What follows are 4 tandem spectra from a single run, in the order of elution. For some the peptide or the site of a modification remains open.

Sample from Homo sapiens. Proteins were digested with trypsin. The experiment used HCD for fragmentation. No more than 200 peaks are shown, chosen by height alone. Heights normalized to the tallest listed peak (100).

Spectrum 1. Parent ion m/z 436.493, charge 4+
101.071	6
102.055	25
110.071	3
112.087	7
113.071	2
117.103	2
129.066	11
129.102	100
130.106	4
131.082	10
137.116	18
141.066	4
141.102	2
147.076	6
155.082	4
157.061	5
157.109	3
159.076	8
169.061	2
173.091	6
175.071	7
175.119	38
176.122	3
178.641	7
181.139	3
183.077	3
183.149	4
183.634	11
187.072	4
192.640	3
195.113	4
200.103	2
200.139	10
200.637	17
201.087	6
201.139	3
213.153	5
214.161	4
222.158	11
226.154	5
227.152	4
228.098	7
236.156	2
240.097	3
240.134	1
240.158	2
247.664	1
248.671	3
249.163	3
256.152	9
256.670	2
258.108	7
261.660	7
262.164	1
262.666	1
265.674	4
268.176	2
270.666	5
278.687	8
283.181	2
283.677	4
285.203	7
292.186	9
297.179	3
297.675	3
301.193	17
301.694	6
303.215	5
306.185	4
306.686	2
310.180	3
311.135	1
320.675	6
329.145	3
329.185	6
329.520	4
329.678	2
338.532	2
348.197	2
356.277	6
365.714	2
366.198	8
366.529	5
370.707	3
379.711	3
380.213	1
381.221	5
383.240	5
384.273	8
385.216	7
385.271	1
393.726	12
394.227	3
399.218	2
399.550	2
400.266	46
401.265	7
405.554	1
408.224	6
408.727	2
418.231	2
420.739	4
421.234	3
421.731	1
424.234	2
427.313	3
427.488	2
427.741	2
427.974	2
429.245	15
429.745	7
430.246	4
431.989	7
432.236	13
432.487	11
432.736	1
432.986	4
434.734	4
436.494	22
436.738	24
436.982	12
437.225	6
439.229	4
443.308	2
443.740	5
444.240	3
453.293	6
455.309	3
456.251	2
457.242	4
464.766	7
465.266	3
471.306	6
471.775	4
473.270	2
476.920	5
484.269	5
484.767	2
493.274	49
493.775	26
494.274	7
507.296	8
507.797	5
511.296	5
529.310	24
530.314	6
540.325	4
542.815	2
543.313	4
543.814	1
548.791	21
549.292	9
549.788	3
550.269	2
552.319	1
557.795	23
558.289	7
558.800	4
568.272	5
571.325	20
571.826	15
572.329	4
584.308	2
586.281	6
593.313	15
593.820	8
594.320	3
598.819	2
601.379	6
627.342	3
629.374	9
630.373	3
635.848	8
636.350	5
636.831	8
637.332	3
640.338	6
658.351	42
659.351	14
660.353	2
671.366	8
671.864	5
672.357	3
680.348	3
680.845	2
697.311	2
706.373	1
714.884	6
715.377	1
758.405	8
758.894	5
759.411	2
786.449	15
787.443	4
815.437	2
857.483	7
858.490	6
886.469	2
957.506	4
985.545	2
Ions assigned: GA-CO internal 101.07 | E immonium 102.06 | R-NH3 immonium 112.09 | GA internal 129.07 | SA-CO internal 131.08 | SA-H2O internal 141.07 | SS-CO internal 147.08 | SS-H2O internal 157.06 | y1-H2O+ 157.11 | SA internal 159.08 | EG-H2O internal 169.06 | AE-CO internal 173.09 | SS internal 175.07 | y1+ 175.12 | y1+ iso1 176.12 | AE-H2O internal 183.08 | b3-H2O++ 183.63 | EG internal 187.07 | b3++ 192.64 | GAA internal 200.10 | AK internal 200.14 | y3++ 200.64 | AE internal 201.09 | y3++ iso1 201.14 | PK internal 226.15 | b4-H2O++ 227.15 | b4++ 236.16 | AEG-H2O internal 240.10 | y4-H2O++ 256.15 | AEG internal 258.11 | b2-NH3+ 268.18 | b5-H2O++ 270.67 | b2+ 285.20 | y2+ 303.22 | b6-H2O++ 306.19 | b6-H2O++ iso1 306.69 | y8+++ 310.18 | y5-H2O++ 320.68 | AEGA internal 329.15 | y9+++ 329.19 | y9+++ iso1 329.52 | y5++ 329.68 | a3+ 356.28 | b7-H2O++ 370.71 | b7++ 379.71 | b7++ iso1 380.21 | y3-NH3+ 383.24 | b3+ 384.27 | y6-NH3++ 385.22 | y6++ 393.73 | y6++ iso1 394.23 | b8-H2O++ 399.22 | y3+ 400.27 | b12+++ 405.55 | b8++ 408.22 | b8++ iso1 408.73 | y7-NH3++ 420.74 | y7++ 429.25 | y7++ iso1 429.75 | y7++ iso2 430.25 | prec-H2O++++ 431.99 | prec-NH3++++ 432.24 | prec-NH3++++ iso1 432.49 | prec-NH3++++ iso2 432.74 | b9-H2O++ 434.73 | prec++++ 436.49 | a4+ 443.31 | b9++ 443.74 | b9++ iso1 444.24 | b4-H2O+ 453.29 | y8-NH3++ 456.25 | y8++ 464.77 | y8++ iso1 465.27 | b4+ 471.31 | y9-H2O++ 484.27 | y9-H2O++ iso1 484.77 | y9++ 493.27 | y9++ iso1 493.78 | y9++ iso2 494.27 | y4-H2O+ 511.30 | y4+ 529.31 | y4+ iso1 530.31 | b5-H2O+ 540.33 | b11++ 543.31 | b11++ iso1 543.81 | y10-H2O++ 548.79 | y10-H2O++ iso1 549.29 | y10++ 557.80 | y11-H2O++ 584.31 | y11++ 593.31 | y11++ iso1 593.82 | y11++ iso2 594.32 | b12-H2O++ 598.82 | a6+ 601.38 | b6+ 629.37 | b6+ iso1 630.37 | y12++ 636.83 | y12++ iso1 637.33 | y5-H2O+ 640.34 | y5+ 658.35 | y5+ iso1 659.35 | y5+ iso2 660.35 | b13++ 672.36 | y13++ 680.35 | y13++ iso1 680.85 | b7+ 758.41 | b7+ iso1 759.41 | y6+ 786.45 | a8+ 787.44 | b8+ 815.44 | y7+ 857.48 | y7+ iso1 858.49 | b9+ 886.47 | b10+ 957.51 | y9+ 985.55
Candidates:
1. RKVSSAEGAAKEEPKR, 99%

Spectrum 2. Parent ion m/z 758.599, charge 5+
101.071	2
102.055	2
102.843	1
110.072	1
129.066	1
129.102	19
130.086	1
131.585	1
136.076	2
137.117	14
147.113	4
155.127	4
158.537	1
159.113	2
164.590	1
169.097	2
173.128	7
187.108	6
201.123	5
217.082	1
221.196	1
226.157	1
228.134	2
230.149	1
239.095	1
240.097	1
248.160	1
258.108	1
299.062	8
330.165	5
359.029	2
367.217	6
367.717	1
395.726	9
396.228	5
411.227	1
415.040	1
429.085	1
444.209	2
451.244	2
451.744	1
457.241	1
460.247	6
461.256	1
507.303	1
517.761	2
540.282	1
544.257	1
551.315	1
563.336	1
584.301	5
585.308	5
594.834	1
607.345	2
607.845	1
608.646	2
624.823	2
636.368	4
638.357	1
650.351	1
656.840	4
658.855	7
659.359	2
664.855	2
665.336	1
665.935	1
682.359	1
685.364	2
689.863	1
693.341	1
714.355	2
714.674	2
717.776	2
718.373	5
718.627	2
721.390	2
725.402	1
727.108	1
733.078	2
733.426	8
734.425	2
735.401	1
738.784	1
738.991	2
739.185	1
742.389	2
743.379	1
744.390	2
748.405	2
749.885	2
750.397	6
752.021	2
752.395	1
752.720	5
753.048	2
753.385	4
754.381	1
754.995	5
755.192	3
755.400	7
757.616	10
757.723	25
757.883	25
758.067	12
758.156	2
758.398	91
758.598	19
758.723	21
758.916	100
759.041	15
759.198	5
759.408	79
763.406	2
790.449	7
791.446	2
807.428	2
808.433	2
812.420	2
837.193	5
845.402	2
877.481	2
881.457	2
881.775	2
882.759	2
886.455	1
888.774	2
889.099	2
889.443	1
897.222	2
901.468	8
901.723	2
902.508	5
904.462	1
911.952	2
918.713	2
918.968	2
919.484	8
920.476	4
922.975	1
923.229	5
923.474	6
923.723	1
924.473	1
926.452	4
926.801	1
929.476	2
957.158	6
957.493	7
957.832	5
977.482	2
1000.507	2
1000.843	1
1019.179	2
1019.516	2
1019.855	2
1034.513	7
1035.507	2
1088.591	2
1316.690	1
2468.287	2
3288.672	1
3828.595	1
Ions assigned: Q immonium 101.07 | E immonium 102.06 | y1-H2O+ 129.10 | y1-NH3+ 130.09 | Y immonium 136.08 | y1+ 147.11 | a2+ 159.11 | b2-H2O+ 169.10 | b2+ 187.11 | y2-H2O+ 230.15 | y2+ 248.16 | TLD internal 330.17 | y6++ 367.22 | y6++ iso1 367.72 | y7++ 395.73 | y7++ iso1 396.23 | y3+ 411.23 | b4+ 444.21 | y8-H2O++ 451.24 | y8-H2O++ iso1 451.74 | y8++ 460.25 | y9++ 517.76 | b10++ 563.34 | y11++ 624.82 | y5+ 636.37 | y6+ 733.43 | y6+ iso1 734.43 | b13++ 742.39 | prec-NH3^5 755.00 | prec-NH3^5 iso1 755.19 | prec^5 758.40 | prec^5 iso1 758.60 | y7+ 790.45 | y7+ iso1 791.45 | y8-H2O+ 901.47 | y16++ 911.95 | y8+ 919.48 | b25+++ 957.16 | b25+++ iso1 957.49 | b25+++ iso2 957.83 | b27+++ 1019.18 | b27+++ iso1 1019.52 | b27+++ iso2 1019.86 | y9+ 1034.51
Candidates:
1. VSEQVKNVKLNEDKPKETKSEETLDEGPPKYTK as its M+1 isotope, 80%

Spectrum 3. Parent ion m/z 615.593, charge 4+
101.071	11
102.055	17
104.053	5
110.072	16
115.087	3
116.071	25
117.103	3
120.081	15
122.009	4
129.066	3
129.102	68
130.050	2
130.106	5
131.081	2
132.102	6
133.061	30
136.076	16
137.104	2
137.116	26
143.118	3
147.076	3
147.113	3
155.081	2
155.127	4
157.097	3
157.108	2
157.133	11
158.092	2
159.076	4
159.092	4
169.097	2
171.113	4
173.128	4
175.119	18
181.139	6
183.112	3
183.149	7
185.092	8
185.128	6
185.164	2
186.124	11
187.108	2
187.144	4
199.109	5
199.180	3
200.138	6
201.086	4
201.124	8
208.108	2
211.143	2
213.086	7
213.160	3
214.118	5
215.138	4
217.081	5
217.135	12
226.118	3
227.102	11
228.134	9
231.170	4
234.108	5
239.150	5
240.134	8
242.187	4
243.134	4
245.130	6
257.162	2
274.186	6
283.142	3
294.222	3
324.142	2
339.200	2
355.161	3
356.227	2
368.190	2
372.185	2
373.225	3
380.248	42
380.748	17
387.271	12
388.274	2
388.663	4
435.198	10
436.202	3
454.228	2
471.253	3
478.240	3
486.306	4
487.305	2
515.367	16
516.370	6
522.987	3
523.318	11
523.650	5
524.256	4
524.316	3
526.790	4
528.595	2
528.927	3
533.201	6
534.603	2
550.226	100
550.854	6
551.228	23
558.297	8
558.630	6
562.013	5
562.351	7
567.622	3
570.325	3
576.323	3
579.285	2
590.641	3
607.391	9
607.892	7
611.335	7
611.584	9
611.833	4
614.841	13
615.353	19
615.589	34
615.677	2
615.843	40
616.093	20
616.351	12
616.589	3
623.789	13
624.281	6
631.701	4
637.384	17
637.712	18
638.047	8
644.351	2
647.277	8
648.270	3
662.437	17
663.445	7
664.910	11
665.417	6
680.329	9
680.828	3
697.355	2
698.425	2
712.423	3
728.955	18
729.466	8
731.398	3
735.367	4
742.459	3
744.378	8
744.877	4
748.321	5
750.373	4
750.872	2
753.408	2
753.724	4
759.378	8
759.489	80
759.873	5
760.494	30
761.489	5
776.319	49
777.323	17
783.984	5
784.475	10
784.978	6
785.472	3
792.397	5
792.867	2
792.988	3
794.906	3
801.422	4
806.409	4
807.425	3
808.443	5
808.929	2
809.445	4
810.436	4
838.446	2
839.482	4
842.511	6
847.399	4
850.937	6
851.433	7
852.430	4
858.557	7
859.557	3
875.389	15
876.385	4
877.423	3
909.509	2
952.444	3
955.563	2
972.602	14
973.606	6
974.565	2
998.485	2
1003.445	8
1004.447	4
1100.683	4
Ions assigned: Q immonium 101.07 | E immonium 102.06 | F immonium 120.08 | Y immonium 136.08 | y1-H2O+ 157.11 | y1-NH3+ 158.09 | y1+ 175.12 | DP-CO internal 185.09 | IV-CO internal 185.16 | NV-CO internal 186.12 | PE-CO internal 199.11 | VQ-CO internal 200.14 | DP internal 213.09 | IV internal 213.16 | NV internal 214.12 | PF-CO internal 217.14 | PE internal 227.10 | VQ internal 228.13 | IK internal 242.19 | PF internal 245.13 | y2-NH3+ 257.16 | y2+ 274.19 | b5++ 324.14 | VQK internal 356.23 | QKD internal 372.19 | PFK internal 373.23 | y6++ 380.25 | y6++ iso1 380.75 | y3+ 387.27 | y3+ iso1 388.27 | b6++ 388.66 | b3+ 435.20 | b3+ iso1 436.20 | PEVQ internal 454.23 | VQKD internal 471.25 | y12+++ 486.31 | y4+ 515.37 | y4+ iso1 516.37 | b4-NH3+ 533.20 | b13+++ 534.60 | b4+ 550.23 | y9++ 550.85 | b4+ iso1 551.23 | y14+++ 562.01 | y14+++ iso1 562.35 | b14+++ 567.62 | y10++ 607.39 | y10++ iso1 607.89 | prec-NH3++++ 611.34 | prec-NH3++++ iso1 611.58 | prec-NH3++++ iso2 611.83 | prec++++ 615.59 | prec++++ iso1 615.84 | prec++++ iso2 616.09 | b10++ 623.79 | y16+++ 637.38 | b5+ 647.28 | y5+ 662.44 | y5+ iso1 663.45 | y11++ 664.91 | y11++ iso1 665.42 | b11++ 680.33 | b11++ iso1 680.83 | PEVQKD internal 697.36 | y12++ 728.96 | b12-H2O++ 735.37 | y6-NH3+ 742.46 | b12++ 744.38 | b12++ iso1 744.88 | a6+ 748.32 | y6+ 759.49 | y6+ iso1 760.49 | b6+ 776.32 | b6+ iso1 777.32 | y13-H2O++ 783.98 | y13-NH3++ 784.48 | y13-NH3++ iso1 784.98 | b13-H2O++ 792.40 | y13++ 792.99 | y14++ 842.51 | a7+ 847.40 | b14++ 850.94 | b14++ iso1 851.43 | y7+ 858.56 | y7+ iso1 859.56 | b7+ 875.39 | y16++ 955.56 | y8+ 972.60 | y8+ iso1 973.61 | b8+ 1003.45 | b8+ iso1 1004.45 | y9+ 1100.68
Candidates:
1. RYDDPEVQKDIKNVPFKIVR, 99%

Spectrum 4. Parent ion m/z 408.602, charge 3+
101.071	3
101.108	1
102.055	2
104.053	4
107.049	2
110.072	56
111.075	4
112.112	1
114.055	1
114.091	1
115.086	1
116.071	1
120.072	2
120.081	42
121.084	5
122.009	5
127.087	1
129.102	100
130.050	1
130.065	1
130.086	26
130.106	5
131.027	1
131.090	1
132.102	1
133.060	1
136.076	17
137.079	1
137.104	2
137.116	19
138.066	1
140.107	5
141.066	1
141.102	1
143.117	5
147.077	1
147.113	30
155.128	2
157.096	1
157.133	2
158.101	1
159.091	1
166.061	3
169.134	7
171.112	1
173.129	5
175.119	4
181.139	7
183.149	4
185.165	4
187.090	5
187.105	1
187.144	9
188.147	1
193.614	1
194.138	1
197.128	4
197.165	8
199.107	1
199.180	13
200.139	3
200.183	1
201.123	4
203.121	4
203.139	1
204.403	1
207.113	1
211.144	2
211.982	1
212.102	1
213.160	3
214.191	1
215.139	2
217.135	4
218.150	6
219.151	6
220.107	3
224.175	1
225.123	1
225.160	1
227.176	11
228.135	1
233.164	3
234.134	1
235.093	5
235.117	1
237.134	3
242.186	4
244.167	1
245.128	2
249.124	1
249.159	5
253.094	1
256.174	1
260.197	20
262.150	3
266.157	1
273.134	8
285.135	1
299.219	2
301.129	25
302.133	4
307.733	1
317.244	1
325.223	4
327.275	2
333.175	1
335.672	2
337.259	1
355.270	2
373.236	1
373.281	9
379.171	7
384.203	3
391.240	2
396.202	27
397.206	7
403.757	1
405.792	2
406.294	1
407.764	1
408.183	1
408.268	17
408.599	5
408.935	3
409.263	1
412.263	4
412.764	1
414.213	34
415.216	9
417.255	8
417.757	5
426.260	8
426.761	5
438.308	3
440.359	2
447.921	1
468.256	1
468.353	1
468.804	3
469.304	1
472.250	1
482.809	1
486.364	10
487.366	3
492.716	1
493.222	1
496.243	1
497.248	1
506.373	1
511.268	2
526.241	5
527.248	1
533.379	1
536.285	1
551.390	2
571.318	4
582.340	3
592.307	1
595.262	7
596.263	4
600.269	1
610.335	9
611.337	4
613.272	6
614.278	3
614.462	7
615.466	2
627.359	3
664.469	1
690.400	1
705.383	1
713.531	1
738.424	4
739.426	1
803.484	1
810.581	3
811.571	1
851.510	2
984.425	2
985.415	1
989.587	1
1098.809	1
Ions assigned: K immonium 101.11 | H immonium 110.07 | H immonium iso1 111.08 | y1-H2O+ 129.10 | y1-NH3+ 130.09 | y1-NH3+ iso1 131.09 | Y immonium 136.08 | Y immonium iso1 137.08 | y1+ 147.11 | PV-CO internal 169.13 | LP-CO internal 183.15 | y3++ 187.14 | PV internal 197.13 | II-CO internal 199.18 | II-CO internal iso1 200.18 | LP internal 211.14 | II internal 227.18 | y2-H2O+ 242.19 | y2+ 260.20 | a2+ 273.13 | y5-NH3++ 299.22 | b2+ 301.13 | b2+ iso1 302.13 | y5++ 307.73 | PVK internal 325.22 | y3-H2O+ 355.27 | y3+ 373.28 | b3-H2O+ 396.20 | b3-H2O+ iso1 397.21 | y7++ 405.79 | y7++ iso1 406.29 | prec+++ 408.60 | prec+++ iso1 408.94 | b3+ 414.21 | b3+ iso1 415.22 | b7-H2O++ 417.26 | b7-H2O++ iso1 417.76 | b7++ 426.26 | b7++ iso1 426.76 | LPVK internal 438.31 | y4-H2O+ 468.35 | y4+ 486.36 | y4+ iso1 487.37 | b4+ 511.27 | PVKII internal 551.39 | a5+ 582.34 | b5+ 610.34 | b5+ iso1 611.34 | y5+ 614.46 | y5+ iso1 615.47 | y6+ 713.53 | b6+ 738.42 | b6+ iso1 739.43 | y7+ 810.58 | b7+ 851.51
Candidates:
1. HYLPVKIILK, 99%